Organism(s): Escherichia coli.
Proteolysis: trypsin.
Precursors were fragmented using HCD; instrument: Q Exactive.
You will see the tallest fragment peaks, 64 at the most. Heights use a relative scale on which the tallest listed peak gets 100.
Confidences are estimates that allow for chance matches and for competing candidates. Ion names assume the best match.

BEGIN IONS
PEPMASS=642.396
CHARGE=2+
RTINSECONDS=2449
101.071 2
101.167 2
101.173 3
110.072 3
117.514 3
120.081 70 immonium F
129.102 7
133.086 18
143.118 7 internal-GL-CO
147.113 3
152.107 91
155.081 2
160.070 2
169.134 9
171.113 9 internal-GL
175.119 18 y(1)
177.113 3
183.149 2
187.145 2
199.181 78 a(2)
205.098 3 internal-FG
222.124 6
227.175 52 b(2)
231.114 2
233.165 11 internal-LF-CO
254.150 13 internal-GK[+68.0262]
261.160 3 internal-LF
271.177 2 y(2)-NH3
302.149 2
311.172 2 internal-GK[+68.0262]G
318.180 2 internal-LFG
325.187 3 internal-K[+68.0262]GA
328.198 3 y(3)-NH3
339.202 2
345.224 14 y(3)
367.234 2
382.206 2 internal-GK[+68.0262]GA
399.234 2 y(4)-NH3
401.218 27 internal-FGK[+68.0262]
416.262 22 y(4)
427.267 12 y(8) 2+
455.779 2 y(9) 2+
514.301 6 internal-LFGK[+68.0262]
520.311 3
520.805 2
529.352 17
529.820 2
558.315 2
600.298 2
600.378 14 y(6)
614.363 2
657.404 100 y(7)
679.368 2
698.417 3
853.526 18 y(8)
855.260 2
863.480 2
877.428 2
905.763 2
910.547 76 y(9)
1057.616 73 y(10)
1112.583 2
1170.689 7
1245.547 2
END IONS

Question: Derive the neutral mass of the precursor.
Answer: Mass (neutral) 1282.777 Da, computed as (m/z − 1.00728) × 2.

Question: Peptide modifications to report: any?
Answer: Yes; crotonylation on K5.

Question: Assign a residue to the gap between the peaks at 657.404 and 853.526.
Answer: The distance between the peaks is 196.122, which fits the residue mass of lysine (K) with crotonylation, 196.121.

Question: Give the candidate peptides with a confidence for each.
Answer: ILFGK[+68.0262]GAIAGLR (high)

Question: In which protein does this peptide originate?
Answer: NADPH-dependent aldehyde reductase YqhD (yqhD, Q46856), residues 12 to 23.

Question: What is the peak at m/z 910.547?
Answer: The peak at m/z 910.547 is the ion y(9), which here means the last 9 residues (GKGAIAGLR), charge 1+.

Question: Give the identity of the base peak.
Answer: m/z 657.404 is assigned as y(7), that is, the last 7 residues (GAIAGLR), charge 1+.